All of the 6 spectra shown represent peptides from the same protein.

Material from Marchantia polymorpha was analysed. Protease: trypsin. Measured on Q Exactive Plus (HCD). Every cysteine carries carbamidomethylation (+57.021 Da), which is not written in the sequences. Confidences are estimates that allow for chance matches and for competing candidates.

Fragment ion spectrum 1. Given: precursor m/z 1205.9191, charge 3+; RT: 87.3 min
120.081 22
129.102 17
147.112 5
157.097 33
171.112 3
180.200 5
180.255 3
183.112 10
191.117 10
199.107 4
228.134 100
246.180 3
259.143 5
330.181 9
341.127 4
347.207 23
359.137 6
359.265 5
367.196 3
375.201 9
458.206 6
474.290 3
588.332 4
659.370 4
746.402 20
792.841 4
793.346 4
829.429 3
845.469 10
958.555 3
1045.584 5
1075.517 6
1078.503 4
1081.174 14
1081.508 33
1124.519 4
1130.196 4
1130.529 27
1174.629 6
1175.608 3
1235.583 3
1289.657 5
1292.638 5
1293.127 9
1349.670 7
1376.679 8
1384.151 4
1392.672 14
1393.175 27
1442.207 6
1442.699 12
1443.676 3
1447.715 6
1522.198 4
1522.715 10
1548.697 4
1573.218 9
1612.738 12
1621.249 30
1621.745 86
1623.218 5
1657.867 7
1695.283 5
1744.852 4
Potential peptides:
#1 GVAFPTCVSLNNTVCHNSPLASDESLVSANDIVK (0.99)
Matched peaks:
  147.112 y1+
  246.180 y2+
  359.265 y3+
  474.290 y4+
  588.332 y5+
  659.370 y6+
  746.402 y7+
  845.469 y8+
  958.555 y9+
  1045.584 y10+
  1174.629 y11+
  1289.657 y12+
  1376.679 y13+
  1447.715 y14+
  1657.867 y16+
  829.429 y16++
  1235.583 y23++
  1392.672 y26++
  1442.207 y27++
  157.097 b2+
  228.134 b3+
  375.201 b4+
  1384.151 y26-NH3++
  1442.699 b14-H2O+
  1443.676 b14-NH3+
  129.102 a2+
  347.207 a4+
  171.112 internal-VA
  199.107 internal-PT
  341.127 internal-PTC-H2O
  359.137 internal-PTC
  458.206 internal-PTCV
  120.081 immonium F
  1393.175 y26++ 13C

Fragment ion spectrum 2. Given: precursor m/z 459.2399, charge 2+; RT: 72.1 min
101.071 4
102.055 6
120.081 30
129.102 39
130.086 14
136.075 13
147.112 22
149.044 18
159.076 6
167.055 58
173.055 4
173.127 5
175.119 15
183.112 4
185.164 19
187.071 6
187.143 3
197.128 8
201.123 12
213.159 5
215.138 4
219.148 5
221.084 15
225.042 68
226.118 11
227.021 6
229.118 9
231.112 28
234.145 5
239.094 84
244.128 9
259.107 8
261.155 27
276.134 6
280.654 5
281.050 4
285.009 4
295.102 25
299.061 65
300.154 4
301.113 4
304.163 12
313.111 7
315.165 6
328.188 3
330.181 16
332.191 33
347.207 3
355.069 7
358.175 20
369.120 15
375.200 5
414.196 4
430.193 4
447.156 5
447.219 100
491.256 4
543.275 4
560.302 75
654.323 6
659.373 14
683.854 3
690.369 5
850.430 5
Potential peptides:
#1 [Gln->pyro-Glu]-QFVIDANK (0.99)
Matched peaks:
  147.112 y1+
  261.155 y2+
  332.191 y3+
  447.219 y4+
  560.302 y5+
  280.654 y5++
  659.373 y6+
  259.107 b2+
  358.175 b3+
  129.102 y1-H2O+
  130.086 y1-NH3+
  244.128 y2-NH3+
  315.165 y3-NH3+
  430.193 y4-NH3+
  543.275 y5-NH3+
  231.112 a2+
  330.181 a3+
  159.076 internal-DA-CO
  185.164 internal-VI-CO
  187.071 internal-DA
  201.123 internal-ID-CO
  213.159 internal-VI
  229.118 internal-ID
  300.154 internal-IDA
  301.113 internal-DAN
  328.188 internal-VID
  414.196 internal-IDAN
  101.071 immonium Q
  120.081 immonium F

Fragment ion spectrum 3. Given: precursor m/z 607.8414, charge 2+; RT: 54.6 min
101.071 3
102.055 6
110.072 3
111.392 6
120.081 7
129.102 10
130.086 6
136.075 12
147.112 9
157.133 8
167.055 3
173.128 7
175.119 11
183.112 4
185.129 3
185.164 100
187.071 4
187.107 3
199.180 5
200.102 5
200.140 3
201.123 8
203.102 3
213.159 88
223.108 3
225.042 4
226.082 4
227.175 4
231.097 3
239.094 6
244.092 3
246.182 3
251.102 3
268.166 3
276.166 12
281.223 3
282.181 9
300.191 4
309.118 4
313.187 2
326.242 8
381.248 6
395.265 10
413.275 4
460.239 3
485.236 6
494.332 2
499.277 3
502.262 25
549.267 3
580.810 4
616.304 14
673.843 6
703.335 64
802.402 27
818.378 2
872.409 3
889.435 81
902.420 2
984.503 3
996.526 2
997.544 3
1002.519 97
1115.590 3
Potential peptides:
#1 VILSVSNPETR (0.99)
Matched peaks:
  175.119 y1+
  276.166 y2+
  502.262 y4+
  616.304 y5+
  703.335 y6+
  802.402 y7+
  889.435 y8+
  1002.519 y9+
  213.159 b2+
  326.242 b3+
  413.275 b4+
  485.236 y4-NH3+
  872.409 y8-NH3+
  984.503 y9-H2O+
  395.265 b4-H2O+
  494.332 b5-H2O+
  185.164 a2+
  173.128 internal-LS-CO
  183.112 internal-LS-H2O
  187.107 internal-SV
  199.180 internal-IL-CO
  201.123 internal-LS
  203.102 internal-ET-CO
  227.175 internal-IL
  231.097 internal-ET
  282.181 internal-LSV-H2O
  300.191 internal-LSV
  102.055 immonium E

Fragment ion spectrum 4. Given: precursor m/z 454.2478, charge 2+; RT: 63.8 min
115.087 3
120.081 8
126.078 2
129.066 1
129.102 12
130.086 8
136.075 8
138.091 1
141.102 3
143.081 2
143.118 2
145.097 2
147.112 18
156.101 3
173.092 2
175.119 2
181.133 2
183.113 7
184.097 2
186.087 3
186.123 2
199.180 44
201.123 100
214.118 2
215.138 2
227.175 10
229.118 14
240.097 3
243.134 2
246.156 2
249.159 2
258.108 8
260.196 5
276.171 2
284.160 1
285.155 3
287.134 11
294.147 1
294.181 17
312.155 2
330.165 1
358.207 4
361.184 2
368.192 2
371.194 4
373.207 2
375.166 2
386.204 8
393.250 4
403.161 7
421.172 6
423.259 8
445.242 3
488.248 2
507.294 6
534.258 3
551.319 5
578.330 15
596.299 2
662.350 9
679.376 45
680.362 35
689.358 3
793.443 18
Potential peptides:
#1 DLTANVFK (0.99)
Matched peaks:
  147.112 y1+
  294.181 y2+
  393.250 y3+
  507.294 y4+
  578.330 y5+
  679.376 y6+
  229.118 b2+
  330.165 b3+
  129.102 y1-H2O+
  130.086 y1-NH3+
  276.171 y2-H2O+
  662.350 y6-NH3+
  312.155 b3-H2O+
  596.299 b6-H2O+
  201.123 a2+
  445.242 precursor-H2O++
  145.097 internal-TA-CO
  173.092 internal-TA
  186.087 internal-AN
  186.123 internal-NV-CO
  214.118 internal-NV
  215.138 internal-LT
  285.155 internal-ANV
  287.134 internal-TAN
  361.184 internal-NVF
  386.204 internal-TANV
  120.081 immonium F

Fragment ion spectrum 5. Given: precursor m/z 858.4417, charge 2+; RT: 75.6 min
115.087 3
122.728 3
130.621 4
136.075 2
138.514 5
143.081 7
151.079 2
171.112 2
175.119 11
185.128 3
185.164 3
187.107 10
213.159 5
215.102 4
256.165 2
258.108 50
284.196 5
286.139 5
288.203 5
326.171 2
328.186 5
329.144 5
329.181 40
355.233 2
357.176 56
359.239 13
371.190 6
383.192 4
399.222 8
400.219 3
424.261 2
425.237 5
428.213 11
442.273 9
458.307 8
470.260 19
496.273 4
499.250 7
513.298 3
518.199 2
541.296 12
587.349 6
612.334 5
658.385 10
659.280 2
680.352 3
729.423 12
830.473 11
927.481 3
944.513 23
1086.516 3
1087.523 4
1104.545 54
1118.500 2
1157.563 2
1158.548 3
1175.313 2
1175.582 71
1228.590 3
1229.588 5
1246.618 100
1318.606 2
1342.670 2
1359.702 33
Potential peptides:
#1 AADVIAACNTAAEVALR (0.99)
Matched peaks:
  175.119 y1+
  288.203 y2+
  359.239 y3+
  458.307 y4+
  587.349 y5+
  658.385 y6+
  729.423 y7+
  830.473 y8+
  944.513 y9+
  1104.545 y10+
  1175.582 y11+
  1246.618 y12+
  1359.702 y13+
  680.352 y13++
  143.081 b2+
  258.108 b3+
  357.176 b4+
  470.260 b5+
  541.296 b6+
  612.334 b7+
  927.481 y9-NH3+
  1087.523 y10-NH3+
  1157.563 y11-H2O+
  1158.548 y11-NH3+
  1229.588 y12-NH3+
  1342.670 y13-NH3+
  115.087 a2+
  329.181 a4+
  171.112 internal-VA
  185.128 internal-IA
  185.164 internal-VI-CO
  187.107 internal-DV-CO
  213.159 internal-VI
  215.102 internal-DV
  256.165 internal-IAA
  284.196 internal-VIA
  286.139 internal-ADV
  328.186 internal-DVI
  355.233 internal-VIAA
  371.190 internal-AAEV
  399.222 internal-ADVI

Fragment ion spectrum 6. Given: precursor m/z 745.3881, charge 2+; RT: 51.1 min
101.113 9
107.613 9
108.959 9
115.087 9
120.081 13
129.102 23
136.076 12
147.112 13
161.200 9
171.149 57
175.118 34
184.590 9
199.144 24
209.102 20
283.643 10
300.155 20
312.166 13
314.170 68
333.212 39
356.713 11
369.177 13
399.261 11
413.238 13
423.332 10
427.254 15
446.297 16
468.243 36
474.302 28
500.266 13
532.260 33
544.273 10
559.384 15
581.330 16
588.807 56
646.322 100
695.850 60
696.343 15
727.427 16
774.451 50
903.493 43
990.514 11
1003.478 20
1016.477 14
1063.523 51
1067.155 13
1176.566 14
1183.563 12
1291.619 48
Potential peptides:
#1 VVDLCEKGDSVIR (0.99)
Matched peaks:
  175.118 y1+
  474.302 y4+
  774.451 y7+
  903.493 y8+
  1063.523 y9+
  532.260 y9++
  588.807 y10++
  1291.619 y11+
  646.322 y11++
  695.850 y12++
  199.144 b2+
  314.170 b3+
  427.254 b4+
  1016.477 b9+
  171.149 a2+
  399.261 a4+

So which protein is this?
ERBB-3 BINDING PROTEIN 1 (AXG93_1774s1310, A0A176W361).

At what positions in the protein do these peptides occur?
VVDLCEKGDSVIR (47-59), DLTANVFK (60-67), GVAFPTCVSLNNTVCHNSPLASDESLVSANDIVK (76-109), AADVIAACNTAAEVALR (138-154), QFVIDANK (203-210), VILSVSNPETR (211-221).

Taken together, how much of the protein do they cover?
covered=91; length=406 residues; coverage=22%